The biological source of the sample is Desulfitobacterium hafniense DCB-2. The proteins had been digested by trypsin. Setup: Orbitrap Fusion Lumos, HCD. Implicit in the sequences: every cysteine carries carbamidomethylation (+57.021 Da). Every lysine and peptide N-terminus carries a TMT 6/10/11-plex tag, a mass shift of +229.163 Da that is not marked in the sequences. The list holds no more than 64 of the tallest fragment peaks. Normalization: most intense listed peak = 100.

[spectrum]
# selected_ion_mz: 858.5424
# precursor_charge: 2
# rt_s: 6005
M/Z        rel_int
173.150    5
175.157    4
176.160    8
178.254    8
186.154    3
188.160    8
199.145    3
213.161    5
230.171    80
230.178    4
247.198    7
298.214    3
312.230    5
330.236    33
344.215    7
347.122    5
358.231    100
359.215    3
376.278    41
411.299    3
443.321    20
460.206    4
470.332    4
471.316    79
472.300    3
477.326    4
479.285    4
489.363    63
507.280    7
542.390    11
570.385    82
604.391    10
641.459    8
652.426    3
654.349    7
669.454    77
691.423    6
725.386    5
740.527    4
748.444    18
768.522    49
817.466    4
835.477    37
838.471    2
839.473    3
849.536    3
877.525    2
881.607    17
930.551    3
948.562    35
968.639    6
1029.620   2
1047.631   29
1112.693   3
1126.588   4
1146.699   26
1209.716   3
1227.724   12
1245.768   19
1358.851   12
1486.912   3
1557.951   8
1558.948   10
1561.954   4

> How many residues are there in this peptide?
It has 12 residues.

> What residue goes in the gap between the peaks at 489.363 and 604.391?
The gap amounts to 115.028; the matching residue is aspartate (D) at residue mass 115.027.

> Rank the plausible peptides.
* QIVVVLSGSDIK: 99%

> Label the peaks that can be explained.
199.145 is int VV, 213.161 is int IV, 230.171 is tag ion, 298.214 is int VVV, 312.230 is int IVV, 330.236 is a1, 347.122 is int SGSD, 358.231 is b1, 376.278 is y1, 411.299 is int IVVV, 443.321 is a2, 471.316 is b2, 489.363 is y2, 542.390 is a3, 570.385 is b3, 604.391 is y3, 641.459 is a4, 652.426 is b4-NH3, 669.454 is b4, 691.423 is y4, 740.527 is a5, 748.444 is y5, 768.522 is b5, 817.466 is y6-H2O, 835.477 is y6, 849.536 is p-H2O^2, 881.607 is b6, 930.551 is y7-H2O, 948.562 is y7, 968.639 is b7, 1029.620 is y8-H2O, 1047.631 is y8, 1112.693 is b9, 1146.699 is y9, 1209.716 is b10-H2O, 1227.724 is b10, 1245.768 is y10, 1358.851 is y11
Apparently also in the isolation window: NYFALSAEITK (2+), giving 477.326 is y2, 507.280 is b2, 654.349 is b3, 725.386 is b4, 838.471 is b5, 877.525 is y6